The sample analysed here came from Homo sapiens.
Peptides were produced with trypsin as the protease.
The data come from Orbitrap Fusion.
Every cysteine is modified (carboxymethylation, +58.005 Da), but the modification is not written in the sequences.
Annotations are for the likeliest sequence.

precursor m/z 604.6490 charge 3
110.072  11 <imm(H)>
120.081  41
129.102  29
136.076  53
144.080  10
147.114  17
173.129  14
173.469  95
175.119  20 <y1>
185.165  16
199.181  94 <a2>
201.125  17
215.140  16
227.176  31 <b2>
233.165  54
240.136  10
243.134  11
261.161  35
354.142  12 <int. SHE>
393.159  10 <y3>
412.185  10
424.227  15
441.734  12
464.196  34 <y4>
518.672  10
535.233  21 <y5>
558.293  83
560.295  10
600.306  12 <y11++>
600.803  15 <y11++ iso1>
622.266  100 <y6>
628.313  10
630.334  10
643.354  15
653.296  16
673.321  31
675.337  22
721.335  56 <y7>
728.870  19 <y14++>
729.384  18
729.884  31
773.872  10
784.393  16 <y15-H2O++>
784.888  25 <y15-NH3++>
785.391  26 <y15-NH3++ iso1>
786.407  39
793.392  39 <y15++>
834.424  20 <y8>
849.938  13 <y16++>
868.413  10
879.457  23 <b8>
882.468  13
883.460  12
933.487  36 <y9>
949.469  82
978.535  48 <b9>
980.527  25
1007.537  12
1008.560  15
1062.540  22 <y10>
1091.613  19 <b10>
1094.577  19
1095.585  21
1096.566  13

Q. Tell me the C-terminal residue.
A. Arginine [R].

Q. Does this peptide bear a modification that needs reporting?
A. No, none.

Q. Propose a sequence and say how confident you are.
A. LIEGLSHEVIVSAACGR
Match probability: 0.99

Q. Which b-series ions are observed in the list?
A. b2, b8, b9 and b10.